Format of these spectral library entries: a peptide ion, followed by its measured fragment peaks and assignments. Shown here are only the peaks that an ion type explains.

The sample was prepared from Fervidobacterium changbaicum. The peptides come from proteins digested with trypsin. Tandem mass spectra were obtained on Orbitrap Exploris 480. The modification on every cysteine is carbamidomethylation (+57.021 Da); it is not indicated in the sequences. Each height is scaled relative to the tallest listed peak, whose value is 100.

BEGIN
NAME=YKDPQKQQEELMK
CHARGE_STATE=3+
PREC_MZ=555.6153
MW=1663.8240
#Mass	Height	Annotation
129.102	100	y1-H2O
130.086	11	y1-NH3
136.076	49	Imm-Y
147.113	20	y1
226.119	15	int PQ
244.130	3	int KD
275.138	5	b2-NH3
278.153	12	y2
292.165	10	b2
354.213	4	int PQK
391.238	5	y3
407.192	12	b3
517.267	4	y8^2
520.275	3	y4
572.295	3	y9-H2O^2
572.789	5	y9-NH3^2
621.312	6	y10-NH3^2
629.826	31	y10^2
637.810	3	b10^2
649.320	6	y5
678.830	3	y11-NH3^2
687.340	9	y11^2
751.388	5	y12^2
759.369	3	y6-H2O
777.387	6	y6
887.428	4	y7-H2O
888.416	7	y7-NH3
905.435	8	y7
1033.533	10	y8
END
How sure: 0.99

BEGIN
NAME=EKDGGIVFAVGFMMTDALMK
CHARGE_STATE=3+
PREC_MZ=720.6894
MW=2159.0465
#Mass	Height	Annotation
120.081	100	Imm-F
129.102	19	y1-H2O
130.085	6	y1-NH3
147.113	12	y1
219.112	7	int FA
228.134	7	int GGI
278.153	7	y2
391.241	6	y3
462.276	14	y4
582.287	7	b6-H2O
678.347	28	y6
681.357	15	b7-H2O
699.368	16	b7
809.391	34	y7
828.437	6	b8-H2O
846.437	11	b8
917.479	26	b9
940.436	26	y8
1144.523	42	y10
END
How sure: 0.99

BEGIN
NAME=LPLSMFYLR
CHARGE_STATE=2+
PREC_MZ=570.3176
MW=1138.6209
#Mass	Height	Annotation
175.118	21	y1
183.149	83	a2
211.144	41	b2
513.782	15	y8^2
598.331	18	y4
729.372	32	y5
816.410	100	y6
929.493	76	y7
1026.539	35	y8
END
How sure: 0.99

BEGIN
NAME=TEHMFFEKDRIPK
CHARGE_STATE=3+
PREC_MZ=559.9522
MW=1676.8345
#Mass	Height	Annotation
120.080	46	Imm-F
129.102	100	y1-H2O
147.113	18	y1
203.102	71	a2
231.097	19	b2
244.165	52	y2
368.155	31	b3
378.738	20	y6^2
483.255	69	y11^3
590.332	31	y9^2
628.373	47	y5
655.848	60	y10^2
724.378	42	y11^2
724.876	42	y11^2+i
885.507	37	y7
1179.658	23	y9
END
How sure: 0.99

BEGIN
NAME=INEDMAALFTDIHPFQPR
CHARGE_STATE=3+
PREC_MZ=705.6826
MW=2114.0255
#Mass	Height	Annotation
120.081	12	Imm-F
200.139	8	a2
211.107	13	b2-NH3
216.098	7	int NE-CO
226.082	5	int NE-H2O
228.134	33	b2
244.093	18	int NE
247.075	5	int DM
256.166	6	int AAL
272.171	18	y2
274.122	8	int MAA
318.111	9	int DMA
340.149	6	b3-NH3
357.177	5	b3
359.120	18	int NED
389.148	10	int DMAA
391.209	7	y6^2
455.178	10	b4-NH3
472.203	5	b4
555.789	7	y9^2
629.324	14	y10^2
644.351	100	y5
685.863	12	y11^2
721.379	11	y12^2
721.883	12	y12^2+i
756.901	12	y13^2
781.410	41	y6
822.425	5	y14^2
894.493	22	y7
1009.519	19	y8
1110.568	39	y9
1257.636	38	y10
1370.721	15	y11
1441.755	9	y12
1442.755	9	y12+i
END
How sure: 0.99